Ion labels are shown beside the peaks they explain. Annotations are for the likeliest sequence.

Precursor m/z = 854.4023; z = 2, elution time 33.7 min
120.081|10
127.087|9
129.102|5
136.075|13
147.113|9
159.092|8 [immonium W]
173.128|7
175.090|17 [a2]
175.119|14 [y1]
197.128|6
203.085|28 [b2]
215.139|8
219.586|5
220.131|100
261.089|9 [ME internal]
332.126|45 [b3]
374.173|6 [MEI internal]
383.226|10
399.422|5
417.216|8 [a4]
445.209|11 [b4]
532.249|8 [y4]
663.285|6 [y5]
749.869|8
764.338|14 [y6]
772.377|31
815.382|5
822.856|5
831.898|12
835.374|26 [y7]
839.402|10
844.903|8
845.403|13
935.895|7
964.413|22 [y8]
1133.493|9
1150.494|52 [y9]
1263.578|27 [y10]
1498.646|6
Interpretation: AMEIIWEATMNNER
Estimated confidence: probable
Formula: C72H114N20O24S2
Precursor error: +8.4 ppm
Intensity explained: 50%
Backbone bonds with an ion: 10 of 13
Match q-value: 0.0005
From protein: Plasmodium RESA N-terminal domain-containing protein (PF3D7_0424600, Q8IFM0)
Position in protein: 194-207
Taxon: Plasmodium falciparum
Observed mass: 1706.790 Da
Order not shown by the fragments: A1-M2, N11-E13

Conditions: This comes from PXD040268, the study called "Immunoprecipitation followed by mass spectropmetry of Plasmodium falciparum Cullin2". The sample was obtained from Plasmodium falciparum 3D7. Sample details: material: asexual blood-stage parasites (saponin-isolated); genotype: PfCullin-2-cDDHA knock-in (HA-tagged); treatment: bait PfCullin-2-HA; extract: anti-HA immunoprecipitate. Proteolytic enzyme: trypsin. MS/MS on Q Exactive HF, fragmentation by HCD.